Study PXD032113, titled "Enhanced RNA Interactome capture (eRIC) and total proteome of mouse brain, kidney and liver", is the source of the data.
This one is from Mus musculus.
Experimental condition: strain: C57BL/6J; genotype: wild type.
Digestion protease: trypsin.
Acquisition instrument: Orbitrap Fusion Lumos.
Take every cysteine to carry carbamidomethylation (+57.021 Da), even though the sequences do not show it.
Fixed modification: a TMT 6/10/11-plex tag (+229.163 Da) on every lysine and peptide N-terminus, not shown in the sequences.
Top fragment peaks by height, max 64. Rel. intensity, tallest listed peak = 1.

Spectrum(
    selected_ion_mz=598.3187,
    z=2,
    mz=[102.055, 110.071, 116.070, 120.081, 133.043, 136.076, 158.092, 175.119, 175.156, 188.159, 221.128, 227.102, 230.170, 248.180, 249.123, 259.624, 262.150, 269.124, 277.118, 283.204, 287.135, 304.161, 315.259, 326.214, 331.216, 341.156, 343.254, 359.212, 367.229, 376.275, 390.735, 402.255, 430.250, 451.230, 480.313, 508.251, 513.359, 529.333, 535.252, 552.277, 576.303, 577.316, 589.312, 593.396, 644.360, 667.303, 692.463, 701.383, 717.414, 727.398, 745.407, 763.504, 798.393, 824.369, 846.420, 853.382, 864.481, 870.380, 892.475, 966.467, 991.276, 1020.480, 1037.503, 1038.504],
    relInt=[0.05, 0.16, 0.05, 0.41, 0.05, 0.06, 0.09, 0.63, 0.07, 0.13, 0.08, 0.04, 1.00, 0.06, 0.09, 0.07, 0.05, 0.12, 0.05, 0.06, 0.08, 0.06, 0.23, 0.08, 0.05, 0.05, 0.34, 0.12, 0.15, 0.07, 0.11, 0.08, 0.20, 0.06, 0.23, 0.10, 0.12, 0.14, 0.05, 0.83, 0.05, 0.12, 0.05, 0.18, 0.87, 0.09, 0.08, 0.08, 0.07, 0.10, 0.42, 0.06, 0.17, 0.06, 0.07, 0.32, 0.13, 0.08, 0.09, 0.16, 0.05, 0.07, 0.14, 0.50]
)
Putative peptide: LWDTFER
Estimated probability: 0.99
Explained intensity: 61% | Cleavages seen: 6 of 6 | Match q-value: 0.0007 | Organism: Mus musculus
Explained peaks:
- tag ion, 230.170
- b3, 644.360
- y4, 552.277
- y1, 175.119
- b4, 745.407
- immonium F, 120.081
- b1, 343.254
- y6, 853.382
- a1, 315.259
- b2, 529.333
- a5, 864.481
- b4-H2O, 727.398
- y1-NH3, 158.092
- TF internal, 249.123
- b5, 892.475
- y5, 667.303
- TF-CO internal, 221.128
- y2-NH3, 287.135
- a4, 717.414
- y2, 304.161
- y3, 451.230
- prec-H2O++, 589.312
- immonium E, 102.055
- FE internal, 277.118
- y4-NH3, 535.252